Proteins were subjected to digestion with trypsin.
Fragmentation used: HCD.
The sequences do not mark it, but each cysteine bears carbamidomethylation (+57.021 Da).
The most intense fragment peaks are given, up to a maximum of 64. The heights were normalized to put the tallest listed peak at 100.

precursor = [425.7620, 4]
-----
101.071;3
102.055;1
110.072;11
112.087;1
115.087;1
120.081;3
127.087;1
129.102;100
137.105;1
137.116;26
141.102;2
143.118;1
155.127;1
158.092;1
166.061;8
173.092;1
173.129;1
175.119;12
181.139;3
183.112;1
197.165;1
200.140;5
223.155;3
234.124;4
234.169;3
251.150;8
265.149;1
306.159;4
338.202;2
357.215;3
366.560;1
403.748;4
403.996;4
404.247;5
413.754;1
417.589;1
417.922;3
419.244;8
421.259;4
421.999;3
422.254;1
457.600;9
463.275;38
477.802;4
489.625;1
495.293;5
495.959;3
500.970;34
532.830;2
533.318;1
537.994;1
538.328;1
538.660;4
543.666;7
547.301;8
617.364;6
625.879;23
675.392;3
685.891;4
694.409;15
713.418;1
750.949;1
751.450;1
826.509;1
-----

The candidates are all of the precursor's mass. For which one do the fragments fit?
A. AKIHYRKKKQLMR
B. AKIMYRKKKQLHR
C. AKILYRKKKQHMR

A fits best.

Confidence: high
Labelled peaks: 101.071 is immonium Q, 110.072 is immonium H, 112.087 is immonium R-NH3, 158.092 is y1-NH3, 175.119 is y1, 183.112 is b2-NH3, 200.140 is b2, 223.155 is internal IH-CO, 251.150 is internal IH, 306.159 is y2, 338.202 is y5^2, 417.589 is y9^3, 419.244 is y3, 421.259 is parent-H2O^4, 463.275 is y10^3, 500.970 is y11^3, 543.666 is y12^3, 547.301 is y4, 617.364 is y9-NH3^2, 625.879 is y9^2, 675.392 is y5, 685.891 is y10-NH3^2, 694.409 is y10^2, 750.949 is y11^2, 751.450 is y11^2 iso1